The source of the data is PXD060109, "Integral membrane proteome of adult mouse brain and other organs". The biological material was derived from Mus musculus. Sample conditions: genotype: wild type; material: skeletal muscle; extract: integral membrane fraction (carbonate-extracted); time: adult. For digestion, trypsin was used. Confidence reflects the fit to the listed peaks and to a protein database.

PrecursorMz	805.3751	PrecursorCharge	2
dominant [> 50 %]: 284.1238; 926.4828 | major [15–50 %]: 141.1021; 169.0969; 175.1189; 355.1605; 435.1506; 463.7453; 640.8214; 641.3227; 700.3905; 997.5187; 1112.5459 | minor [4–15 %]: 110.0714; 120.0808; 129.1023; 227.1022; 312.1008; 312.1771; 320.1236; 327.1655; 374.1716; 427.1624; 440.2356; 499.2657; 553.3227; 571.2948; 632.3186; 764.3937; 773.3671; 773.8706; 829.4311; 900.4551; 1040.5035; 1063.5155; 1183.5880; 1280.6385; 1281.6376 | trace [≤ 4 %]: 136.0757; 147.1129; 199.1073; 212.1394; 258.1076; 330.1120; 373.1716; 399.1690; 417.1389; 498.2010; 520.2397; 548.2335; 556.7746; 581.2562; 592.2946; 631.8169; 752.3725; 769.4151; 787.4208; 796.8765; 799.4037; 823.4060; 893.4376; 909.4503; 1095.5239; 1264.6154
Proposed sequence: C[Pyro-carbamidomethyl]SVPADAPEFIQHR - 0.70 / something unlisted - 0.30
Ion assignments: immonium H 110.0714, immonium F 120.0808, internal PA-CO 141.1021, internal PA 169.0969, y1 175.1189, internal PE-CO 199.1073, internal PE 227.1022, internal ADA 258.1076, internal PAD 284.1238, b3-H2O 312.1008, y2 312.1771, b3 330.1120, internal PADA 355.1605, internal PEF 374.1716, a4 399.1690, b4 427.1624, y3 440.2356, y7^2 463.7453, b5 498.2010, y8^2 499.2657, y4 553.3227, y9^2 556.7746, internal PADAPE 581.2562, y10^2 592.2946, y11-H2O^2 631.8169, y11-H2O^2 M+1 632.3186, y11^2 640.8214, y11^2 M+1 641.3227, y5 700.3905, internal PEFIQH 752.3725, y6 829.4311, y7-NH3 909.4503, y7 926.4828, y8 997.5187, y9-NH3 1095.5239, y9 1112.5459, y10 1183.5880, y11 1280.6385, y11 M+1 1281.6376